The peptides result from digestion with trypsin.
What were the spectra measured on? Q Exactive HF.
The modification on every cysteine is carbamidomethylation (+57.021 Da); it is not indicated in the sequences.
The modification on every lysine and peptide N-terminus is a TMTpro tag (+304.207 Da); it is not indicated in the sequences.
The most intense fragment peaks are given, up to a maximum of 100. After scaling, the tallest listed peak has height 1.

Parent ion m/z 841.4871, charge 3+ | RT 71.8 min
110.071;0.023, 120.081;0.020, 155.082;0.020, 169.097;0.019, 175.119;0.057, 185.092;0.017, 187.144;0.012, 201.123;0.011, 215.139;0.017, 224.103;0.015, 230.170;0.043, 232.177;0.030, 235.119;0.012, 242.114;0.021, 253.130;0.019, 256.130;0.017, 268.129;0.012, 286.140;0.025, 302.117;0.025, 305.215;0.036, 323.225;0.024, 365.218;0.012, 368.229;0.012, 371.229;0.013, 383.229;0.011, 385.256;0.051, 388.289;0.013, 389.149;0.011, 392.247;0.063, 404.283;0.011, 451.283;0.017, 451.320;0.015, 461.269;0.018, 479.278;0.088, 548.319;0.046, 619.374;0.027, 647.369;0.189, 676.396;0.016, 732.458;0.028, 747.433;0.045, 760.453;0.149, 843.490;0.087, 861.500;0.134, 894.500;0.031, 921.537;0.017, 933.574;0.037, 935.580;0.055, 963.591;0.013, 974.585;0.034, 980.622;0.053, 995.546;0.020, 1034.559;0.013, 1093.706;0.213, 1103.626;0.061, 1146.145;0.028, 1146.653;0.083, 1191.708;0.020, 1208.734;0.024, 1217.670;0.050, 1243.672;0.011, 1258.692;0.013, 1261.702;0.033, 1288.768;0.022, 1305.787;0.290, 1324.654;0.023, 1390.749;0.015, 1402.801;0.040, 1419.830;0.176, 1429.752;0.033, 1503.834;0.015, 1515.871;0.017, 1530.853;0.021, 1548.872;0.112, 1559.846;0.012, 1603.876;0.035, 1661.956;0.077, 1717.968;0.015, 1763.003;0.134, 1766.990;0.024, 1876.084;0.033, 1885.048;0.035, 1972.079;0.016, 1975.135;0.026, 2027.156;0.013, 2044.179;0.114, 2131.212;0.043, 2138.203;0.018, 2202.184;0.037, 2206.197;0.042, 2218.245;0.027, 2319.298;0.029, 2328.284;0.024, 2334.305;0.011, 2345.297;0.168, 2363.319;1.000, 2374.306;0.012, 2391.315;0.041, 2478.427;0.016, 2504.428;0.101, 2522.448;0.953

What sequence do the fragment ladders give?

The uncharged mass of the precursor at m/z 841.4871 (3+) is 2521.439 Da.

Reading from the C-terminal end, the y series starts at water plus a proton (19.018):
y1 175.119: +156.101 = R
y3 385.256: +210.137 = a gap that could be L/I + P
y4 548.319: +163.063 = Y
y5 980.622: +432.303 = K(+304.21)
y6 1093.706: +113.084 = L/I
y7 1208.734: +115.028 = D
y8 1305.787: +97.053 = P
y9 1419.830: +114.043 = N
y10 1548.872: +129.042 = E
y11 1661.956: +113.084 = L/I
y12 1763.003: +101.047 = T
y13 1876.084: +113.081 = L/I
y15 2044.179: +168.095 = a gap that could be A + P
y16 2131.212: +87.033 = S
Whole peptide (MH+) minus the last y ion: 391.23 = S with the terminal +304.21

b series, read from the N-terminus, starting from a proton (1.007):
b1 392.247: +391.240 = S with the terminal +304.21
b2 479.278: +87.031 = S
b4 647.369: +168.091 = a gap that could be A + P
b5 760.453: +113.084 = L/I
b6 861.500: +101.047 = T
b7 974.585: +113.085 = L/I
b8 1103.626: +129.041 = E
b9 1217.670: +114.044 = N
b11 1429.752: +212.082 = a gap that could be D + P
b13 1975.135: +545.383 = a gap that could be K(+304.21) + L/I
b14 2138.203: +163.068 = Y
Gap between the last b ion and the whole peptide (MH+, less water): 366.23 = an unassigned stretch

These singly charged ions give only part of the sequence: SS<gap 168.091>LTLENPDLKY<gap 210.137>R. Any L could be I.

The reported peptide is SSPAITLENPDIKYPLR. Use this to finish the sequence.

Gap 168.091 -> PA (168.090)
Gap 210.137 -> PL (210.137)
Whole peptide: calculated 2521.440 Da, measured 2521.439.

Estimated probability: 99%
Assigned peaks: 169.097 = PA internal; 175.119 = y(1); 185.092 = SP internal; 187.144 = IT-CO internal; 215.139 = IT internal; 256.130 = SPA internal; 305.215 = cleaved tag; 368.229 = y(3)-NH3; 383.229 = PAIT internal; 385.256 = y(3); 392.247 = b(1); 451.283 = a(2); 461.269 = b(2)-H2O; 479.278 = b(2); 548.319 = y(4); 619.374 = a(4); 647.369 = b(4); 732.458 = a(5); 760.453 = b(5); 843.490 = b(6)-H2O; 861.500 = b(6); 921.537 = PDIKY internal; 963.591 = y(5)-NH3; 974.585 = b(7); 980.622 = y(5); 1093.706 = y(6); 1103.626 = b(8); 1191.708 = y(7)-NH3; 1208.734 = y(7); 1217.670 = b(9); 1288.768 = y(8)-NH3; 1305.787 = y(8); 1402.801 = y(9)-NH3; 1419.830 = y(9); 1429.752 = b(11); 1530.853 = y(10)-H2O; 1548.872 = y(10); 1661.956 = y(11); 1763.003 = y(12); 1876.084 = y(13); 1975.135 = b(13); 2027.156 = y(15)-NH3; 2044.179 = y(15); 2131.212 = y(16); 2138.203 = b(14); 2218.245 = b(15)-NH3; 2522.448 = p